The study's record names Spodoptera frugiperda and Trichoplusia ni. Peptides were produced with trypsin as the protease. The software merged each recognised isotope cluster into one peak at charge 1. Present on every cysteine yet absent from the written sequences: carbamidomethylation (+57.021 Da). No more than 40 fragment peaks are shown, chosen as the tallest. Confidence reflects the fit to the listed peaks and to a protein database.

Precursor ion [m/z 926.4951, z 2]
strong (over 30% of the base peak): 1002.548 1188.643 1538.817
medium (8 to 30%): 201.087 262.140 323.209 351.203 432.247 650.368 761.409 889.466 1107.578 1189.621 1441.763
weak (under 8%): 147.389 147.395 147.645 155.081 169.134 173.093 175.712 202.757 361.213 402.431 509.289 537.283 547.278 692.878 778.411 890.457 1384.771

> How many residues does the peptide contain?
17 amino acid residues.

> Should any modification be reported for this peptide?
The answer is no.

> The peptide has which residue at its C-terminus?
K = lysine.

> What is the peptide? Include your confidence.
1. EALPGPVWLQTLDAVDK (prob. 0.99)

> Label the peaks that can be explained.
155.081 int. PG, 173.093 a2, 201.087 b2, 262.140 y2, 351.203 int. PGPV, 361.213 y3, 432.247 y4, 537.283 int. PGPVW, 547.278 y5, 650.368 int. PGPVWL, 692.878 y12^2+, 761.409 y7, 889.466 y8, 1002.548 y9, 1188.643 y10, 1384.771 y12, 1441.763 y13, 1538.817 y14